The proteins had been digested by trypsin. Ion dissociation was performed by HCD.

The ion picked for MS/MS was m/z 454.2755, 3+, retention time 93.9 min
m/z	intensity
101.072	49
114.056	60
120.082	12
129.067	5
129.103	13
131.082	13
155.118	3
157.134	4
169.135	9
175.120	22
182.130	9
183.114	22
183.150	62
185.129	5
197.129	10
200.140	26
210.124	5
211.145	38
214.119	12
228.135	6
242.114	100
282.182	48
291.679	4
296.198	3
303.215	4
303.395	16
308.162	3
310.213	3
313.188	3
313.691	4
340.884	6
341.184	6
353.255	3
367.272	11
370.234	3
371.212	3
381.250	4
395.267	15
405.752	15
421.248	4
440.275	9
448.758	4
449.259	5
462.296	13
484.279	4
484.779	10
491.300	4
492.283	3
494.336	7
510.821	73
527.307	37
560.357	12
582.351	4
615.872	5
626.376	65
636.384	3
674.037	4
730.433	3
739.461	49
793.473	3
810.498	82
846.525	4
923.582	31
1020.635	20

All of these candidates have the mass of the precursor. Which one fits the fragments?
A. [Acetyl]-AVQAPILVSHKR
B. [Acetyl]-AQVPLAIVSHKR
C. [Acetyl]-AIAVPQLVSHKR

[Acetyl]-AQVPLAIVSHKR, candidate B. Matched b and y ions stand at 12 for A, 18 for B and 9 for C.

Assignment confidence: confident
Matched peaks:
* 175.120 = y1
* 303.215 = y2
* 440.275 = y3
* 527.307 = y4
* 626.376 = y5
* 313.691 = y5++
* 739.461 = y6
* 370.234 = y6++
* 810.498 = y7
* 405.752 = y7++
* 923.582 = y8
* 462.296 = y8++
* 1020.635 = y9
* 510.821 = y9++
* 340.884 = y9+++
* 560.357 = y10++
* 114.056 = b1
* 242.114 = b2
* 341.184 = b3
* 793.473 = y7-NH3
* 615.872 = y11-NH3++
* 214.119 = a2
* 313.188 = a3
* 157.134 = int. LA-CO
* 169.135 = int. VP-CO
* 183.150 = int. PL-CO
* 185.129 = int. LA
* 197.129 = int. VP
* 200.140 = int. QV-CO
* 211.145 = int. PL
* 228.135 = int. QV
* 282.182 = int. PLA
* 310.213 = int. VPL
* 381.250 = int. VPLA
* 395.267 = int. PLAI
* 494.336 = int. PLAIV
* 101.072 = immonium Q